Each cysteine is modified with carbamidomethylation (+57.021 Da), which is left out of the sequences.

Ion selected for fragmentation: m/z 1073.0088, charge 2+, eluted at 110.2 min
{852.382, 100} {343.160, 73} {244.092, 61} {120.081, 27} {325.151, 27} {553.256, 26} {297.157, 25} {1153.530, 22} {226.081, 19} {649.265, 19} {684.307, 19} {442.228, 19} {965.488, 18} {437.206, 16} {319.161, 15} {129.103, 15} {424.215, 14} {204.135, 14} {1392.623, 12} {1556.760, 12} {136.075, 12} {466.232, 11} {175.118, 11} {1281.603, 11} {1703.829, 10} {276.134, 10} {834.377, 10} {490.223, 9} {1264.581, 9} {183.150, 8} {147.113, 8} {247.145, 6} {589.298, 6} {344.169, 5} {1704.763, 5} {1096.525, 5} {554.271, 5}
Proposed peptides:
* ENVVFFQQGMLPAMSFDGK, secure, 99%
Theoretical neutral mass: 2144.0071 Da; Bond coverage: 15 of 18; From protein: UDP-N-acetylglucosamine pyrophosphorylase 1 (Uap1, D3ZF39); Taxon: Rattus norvegicus; Precursor neutral mass: 2144.003 Da; Order not shown by the fragments: E1-N2, F6-Q7, P12-A13
Peak assignments: y1 = 147.113 | y2 = 204.135 | y3 = 319.161 | y4 = 466.232 | y5 = 553.256 | y6 = 684.307 | y8 = 852.382 | y9 = 965.488 | y10 = 1096.525 | y11 = 1153.530 | y12 = 1281.603 | b2 = 244.092 | b3 = 343.160 | b4 = 442.228 | b5 = 589.298 | y1-H2O = 129.103 | y8-H2O = 834.377 | y12-NH3 = 1264.581 | y13-NH3 = 1392.623 | b2-H2O = 226.081 | b3-H2O = 325.151 | b4-H2O = 424.215 | internal-VF = 247.145 | internal-FQ = 276.134 | internal-PAMSFD = 649.265 | imm(F) = 120.081

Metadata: Species of origin: Rattus norvegicus. Recorded for this sample: material: neonatal cardiomyocyte and sympathetic neuron co-culture cells; treatment: co-culture with sympathetic stellate neurons. The proteins had been digested by trypsin. Run on Q Exactive.